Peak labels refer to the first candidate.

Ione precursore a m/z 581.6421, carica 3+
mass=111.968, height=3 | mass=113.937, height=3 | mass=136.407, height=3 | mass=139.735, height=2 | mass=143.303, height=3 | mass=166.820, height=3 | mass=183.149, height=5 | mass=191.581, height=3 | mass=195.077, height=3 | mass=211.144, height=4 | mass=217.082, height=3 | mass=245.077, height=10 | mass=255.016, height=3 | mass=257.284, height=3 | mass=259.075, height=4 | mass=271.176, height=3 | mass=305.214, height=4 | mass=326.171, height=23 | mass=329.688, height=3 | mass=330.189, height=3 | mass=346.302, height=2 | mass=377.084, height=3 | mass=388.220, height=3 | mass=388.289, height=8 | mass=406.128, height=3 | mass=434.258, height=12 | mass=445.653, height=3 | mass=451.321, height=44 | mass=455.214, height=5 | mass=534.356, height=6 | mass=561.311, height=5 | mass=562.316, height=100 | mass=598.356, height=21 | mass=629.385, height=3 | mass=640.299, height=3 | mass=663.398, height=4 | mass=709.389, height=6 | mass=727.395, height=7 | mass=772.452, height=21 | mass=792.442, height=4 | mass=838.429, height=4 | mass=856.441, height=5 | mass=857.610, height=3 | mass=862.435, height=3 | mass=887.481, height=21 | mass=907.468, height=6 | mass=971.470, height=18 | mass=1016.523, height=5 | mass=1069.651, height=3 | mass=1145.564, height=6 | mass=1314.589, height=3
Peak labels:
- 451.321: y_1
- 598.356: y_2
- 727.395: y_3
- 856.441: y_4
- 971.470: y_5
- 434.258: b_1
- 562.316: b_2
- 772.452: b_4
- 887.481: b_5
- 1016.523: b_6
- 1145.564: b_7
- 534.356: y_2-CH4SO
- 663.398: y_3-CH4SO
- 709.389: y_3-H2O
- 792.442: y_4-CH4SO
- 838.429: y_4-H2O
- 907.468: y_5-CH4SO
- 183.149: int(PL-CO)
- 211.144: int(PL)
- 217.082: int(DE-CO)
- 245.077: int(DE)
- 326.171: int(PLD)
- 406.128: int(EEM[Oxidation])
- 455.214: int(PLDE)
- 305.214: intact tag
Possible peptides:
1) [TMTpro]-EQPLDEEM[Oxidation]K[TMTpro]: high
Matched intensity: 81%
Protein match: Sodium/potassium-transporting ATPase subunit alpha-3 (Atp1a3, Q6PIC6)
Organism: Mus musculus
Measured neutral mass: 1741.904 Da
Residues the ladder does not order: P3-L4

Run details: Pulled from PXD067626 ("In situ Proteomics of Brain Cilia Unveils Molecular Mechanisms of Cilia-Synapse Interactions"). The sample was taken from Mus musculus. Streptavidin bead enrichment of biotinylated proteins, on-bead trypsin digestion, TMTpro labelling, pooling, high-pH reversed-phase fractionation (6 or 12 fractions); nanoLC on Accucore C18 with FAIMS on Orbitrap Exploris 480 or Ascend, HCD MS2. Conditions of this sample: extract: streptavidin-enriched biotinylated proteins. For digestion, trypsin was used. Ion dissociation was performed by HCD.